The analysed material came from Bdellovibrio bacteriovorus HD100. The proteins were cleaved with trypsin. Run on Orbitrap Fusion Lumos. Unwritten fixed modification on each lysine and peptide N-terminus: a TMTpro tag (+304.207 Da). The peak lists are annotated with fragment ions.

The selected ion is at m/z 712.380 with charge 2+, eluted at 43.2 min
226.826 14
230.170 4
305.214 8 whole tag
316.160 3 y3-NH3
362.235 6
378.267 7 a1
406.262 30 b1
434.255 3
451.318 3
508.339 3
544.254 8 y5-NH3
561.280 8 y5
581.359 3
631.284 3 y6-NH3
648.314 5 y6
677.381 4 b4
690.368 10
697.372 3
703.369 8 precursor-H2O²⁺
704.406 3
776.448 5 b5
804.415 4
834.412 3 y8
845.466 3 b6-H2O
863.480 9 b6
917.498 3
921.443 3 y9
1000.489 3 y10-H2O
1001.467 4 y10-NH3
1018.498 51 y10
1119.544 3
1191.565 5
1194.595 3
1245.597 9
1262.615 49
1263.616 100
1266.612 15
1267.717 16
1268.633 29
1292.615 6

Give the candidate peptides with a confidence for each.
TPSSVSPMGTR
How sure: very high, 99%

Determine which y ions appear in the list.
y5, y6, y8, y9 and y10.

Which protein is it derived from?
Pkn protein (pkn, Q6MIK7), residues 418 to 428.

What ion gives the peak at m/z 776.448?
m/z 776.448 = b5; the first 5 residues (TPSSV), charge 1+.

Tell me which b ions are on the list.
b1, b4, b5 and b6.